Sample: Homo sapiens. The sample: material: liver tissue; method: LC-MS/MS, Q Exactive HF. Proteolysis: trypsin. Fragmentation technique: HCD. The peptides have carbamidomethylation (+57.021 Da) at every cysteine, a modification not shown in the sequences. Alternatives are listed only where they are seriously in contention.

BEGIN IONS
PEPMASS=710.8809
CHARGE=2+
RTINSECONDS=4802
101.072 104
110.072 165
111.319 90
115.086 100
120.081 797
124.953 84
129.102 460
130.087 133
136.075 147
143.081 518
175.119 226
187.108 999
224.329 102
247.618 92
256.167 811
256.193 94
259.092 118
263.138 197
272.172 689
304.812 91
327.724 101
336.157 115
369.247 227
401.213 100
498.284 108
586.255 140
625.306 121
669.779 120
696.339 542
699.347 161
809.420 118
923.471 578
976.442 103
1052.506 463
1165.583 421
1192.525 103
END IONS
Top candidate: (carb)-VILENIASHEPR - 99%
Modifications: carbamylation on the N-terminus; Elemental formula: C61H101N19O20; Monoisotopic mass: 1419.7470 Da; Error: +0.2 ppm; Precursor neutral mass: 1419.747 Da
Identified fragments: 110.072 (immonium H) | 115.086 (a1) | 143.081 (b1) | 175.119 (y1) | 256.167 (b2) | 272.172 (y2) | 369.247 (b3) | 401.213 (y3) | 498.284 (b4) | 625.306 (y5) | 696.339 (y6) | 809.420 (y7) | 923.471 (y8) | 1052.506 (y9) | 1165.583 (y10)